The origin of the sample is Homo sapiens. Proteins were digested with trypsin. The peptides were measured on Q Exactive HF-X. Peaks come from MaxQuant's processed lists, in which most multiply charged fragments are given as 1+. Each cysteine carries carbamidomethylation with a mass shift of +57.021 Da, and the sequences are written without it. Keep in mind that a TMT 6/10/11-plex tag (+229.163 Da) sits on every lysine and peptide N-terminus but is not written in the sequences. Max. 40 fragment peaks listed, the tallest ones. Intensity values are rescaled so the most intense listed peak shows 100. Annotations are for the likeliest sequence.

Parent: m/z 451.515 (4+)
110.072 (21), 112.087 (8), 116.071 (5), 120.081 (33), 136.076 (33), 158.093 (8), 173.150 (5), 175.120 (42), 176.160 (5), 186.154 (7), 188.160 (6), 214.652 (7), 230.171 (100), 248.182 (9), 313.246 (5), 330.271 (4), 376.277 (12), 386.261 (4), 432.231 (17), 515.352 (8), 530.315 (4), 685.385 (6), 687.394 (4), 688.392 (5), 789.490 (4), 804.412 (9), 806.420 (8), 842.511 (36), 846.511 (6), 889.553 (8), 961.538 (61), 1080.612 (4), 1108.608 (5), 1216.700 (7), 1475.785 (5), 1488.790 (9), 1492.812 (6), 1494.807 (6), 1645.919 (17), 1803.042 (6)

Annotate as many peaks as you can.
112.087 -> imm. R-NH3 | 120.081 -> imm. F | 136.076 -> imm. Y | 158.093 -> y1-NH3+ | 175.120 -> y1+ | 230.171 -> tag ion | 432.231 -> b2+ | 515.352 -> y2-NH3+ | 530.315 -> internal-DKG | 789.490 -> b3+ | 842.511 -> y4+ | 846.511 -> b4+ | 961.538 -> b5+ | 1080.612 -> a6+ | 1108.608 -> b6+ | 1803.042 -> parent+

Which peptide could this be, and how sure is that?
* SDKGDFYKR (0.99)